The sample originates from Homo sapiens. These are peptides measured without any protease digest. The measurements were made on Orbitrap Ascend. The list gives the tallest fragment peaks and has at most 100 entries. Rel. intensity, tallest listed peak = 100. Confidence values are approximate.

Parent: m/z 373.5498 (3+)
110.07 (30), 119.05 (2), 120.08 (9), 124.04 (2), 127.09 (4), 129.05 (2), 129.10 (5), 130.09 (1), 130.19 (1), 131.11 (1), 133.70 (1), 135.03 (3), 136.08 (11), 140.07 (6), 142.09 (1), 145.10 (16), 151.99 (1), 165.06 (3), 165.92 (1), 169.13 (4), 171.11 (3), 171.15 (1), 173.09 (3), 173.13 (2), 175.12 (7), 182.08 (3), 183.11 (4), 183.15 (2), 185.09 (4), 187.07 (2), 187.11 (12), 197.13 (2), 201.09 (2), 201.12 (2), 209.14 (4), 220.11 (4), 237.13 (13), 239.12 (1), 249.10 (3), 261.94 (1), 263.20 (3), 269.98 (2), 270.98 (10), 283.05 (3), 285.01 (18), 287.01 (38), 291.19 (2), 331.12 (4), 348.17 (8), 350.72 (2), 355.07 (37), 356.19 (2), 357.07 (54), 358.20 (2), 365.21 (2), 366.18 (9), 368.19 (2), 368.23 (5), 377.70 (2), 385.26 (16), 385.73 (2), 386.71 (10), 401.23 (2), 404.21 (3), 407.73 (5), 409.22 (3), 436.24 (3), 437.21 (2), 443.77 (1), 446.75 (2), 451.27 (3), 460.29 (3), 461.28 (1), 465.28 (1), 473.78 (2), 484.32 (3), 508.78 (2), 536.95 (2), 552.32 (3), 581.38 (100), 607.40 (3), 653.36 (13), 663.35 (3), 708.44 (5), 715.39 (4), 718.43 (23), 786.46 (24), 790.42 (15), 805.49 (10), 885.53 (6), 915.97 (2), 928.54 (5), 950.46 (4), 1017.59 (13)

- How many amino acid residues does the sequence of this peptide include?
  10 residues long.

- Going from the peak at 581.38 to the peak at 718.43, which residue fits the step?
  The two peaks differ by 137.05; this matches histidine (H), residue mass 137.06.

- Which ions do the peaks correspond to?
  y1+ +R 175.12; y3+ +PL 385.26; y4+ +V 484.32; y5+ +P 581.38; y5++ 291.19; y6+ +H 718.43; y8++ +EV 473.78; y9+ +A 1017.59; b2+ +TA 173.09; y3-NH3+ 368.23; y8-H2O+ 928.54; a2+ 145.10; int. EVH-H2O 348.17; int. EVH 366.18; int. AEVH 437.21; immonium H 110.07

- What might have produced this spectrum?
  TAEVHPVPLR (near certain)

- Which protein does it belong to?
  Harmonin (USH1C, Q9Y6N9), residues 391 to 400.